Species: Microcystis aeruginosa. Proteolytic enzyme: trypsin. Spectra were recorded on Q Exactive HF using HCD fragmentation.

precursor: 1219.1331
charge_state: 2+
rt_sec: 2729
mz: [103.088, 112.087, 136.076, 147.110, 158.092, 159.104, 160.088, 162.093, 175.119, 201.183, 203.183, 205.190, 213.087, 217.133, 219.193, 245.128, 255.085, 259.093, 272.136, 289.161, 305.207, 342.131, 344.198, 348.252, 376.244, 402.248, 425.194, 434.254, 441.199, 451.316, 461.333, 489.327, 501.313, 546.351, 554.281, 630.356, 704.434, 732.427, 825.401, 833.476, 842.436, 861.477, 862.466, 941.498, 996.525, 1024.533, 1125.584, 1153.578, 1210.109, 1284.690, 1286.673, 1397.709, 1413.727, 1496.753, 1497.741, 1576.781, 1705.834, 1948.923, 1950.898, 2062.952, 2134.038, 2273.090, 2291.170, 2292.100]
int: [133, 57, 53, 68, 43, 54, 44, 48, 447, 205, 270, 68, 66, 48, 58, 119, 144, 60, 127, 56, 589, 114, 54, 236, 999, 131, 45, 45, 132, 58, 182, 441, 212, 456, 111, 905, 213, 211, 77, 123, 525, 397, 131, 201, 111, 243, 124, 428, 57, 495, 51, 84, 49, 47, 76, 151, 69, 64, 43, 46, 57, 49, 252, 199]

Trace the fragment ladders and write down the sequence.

The neutral mass is 2436.252 Da for the 2+ precursor at m/z 1219.1331.

y ions, from the C-terminus, starting at water plus a proton (19.018):
y1 175.119: +156.101 = R
y2 289.161: +114.042 = N
y3 402.248: +113.087 = L/I
y4 501.313: +99.065 = V
y5 630.356: +129.043 = E
y7 842.436: +212.080 = a gap, perhaps D + P
y8 941.498: +99.062 = V
y(n) 1284.690: +343.192 = a gap of unknown composition
y(n) 1413.727: +129.037 = E
y(n) 1576.781: +163.054 = Y
y(n) 1705.834: +129.053 = E
y(n) 1948.923: +243.089 = a gap, perhaps D + Q, or E + N, or G + W
Going from the last y ion to the whole peptide (MH+): 488.34 = a gap, perhaps A + L/I, after taking off the terminal +304.21

Series: b; read from: N-terminus; start: a proton (1.007):
b1 376.244: +375.237 = A with the terminal +304.21
b2 489.327: +113.083 = L/I
b3 546.351: +57.024 = G
b4 732.427: +186.076 = W
b5 861.477: +129.050 = E
b6 1024.533: +163.056 = Y
b7 1153.578: +129.045 = E
b9 1397.709: +244.131 = a gap, perhaps F + P, or L/I + M

From b 1397.709, y 941.498 and the neutral mass: 99.06 = V

Putting the steps together: (itraq8)-ALGWEYE<244.131>VV<212.080>EVLNR. This is not a full sequence. Mass does not tell L from I, so L stands for either.

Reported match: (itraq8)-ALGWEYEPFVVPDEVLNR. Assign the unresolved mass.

The gap of 244.131 is PF, calculated 244.121.
The gap of 212.080 is PD, calculated 212.080.
The peptide's calculated mass is 2436.263 Da.

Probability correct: 99%
Peak identities: 112.087 -> R-NH3 immonium, 136.076 -> Y immonium, 158.092 -> y1-NH3, 175.119 -> y1, 213.087 -> int PD, 217.133 -> int PF-CO, 245.128 -> int PF, 272.136 -> y2-NH3, 289.161 -> y2, 342.131 -> int PDE, 344.198 -> int PFV, 348.252 -> a1, 376.244 -> b1, 402.248 -> y3, 441.199 -> int VPDE, 461.333 -> a2, 489.327 -> b2, 501.313 -> y4, 546.351 -> b3, 554.281 -> int PDEVL, 630.356 -> y5, 704.434 -> a4, 732.427 -> b4, 825.401 -> y7-NH3, 833.476 -> a5, 842.436 -> y7, 861.477 -> b5, 941.498 -> y8, 1024.533 -> b6, 1125.584 -> a7, 1153.578 -> b7, 1210.109 -> parent-H2O^2, 1284.690 -> y11, 1397.709 -> b9, 1413.727 -> y12, 1496.753 -> b10, 1576.781 -> y13, 1705.834 -> y14, 1948.923 -> y16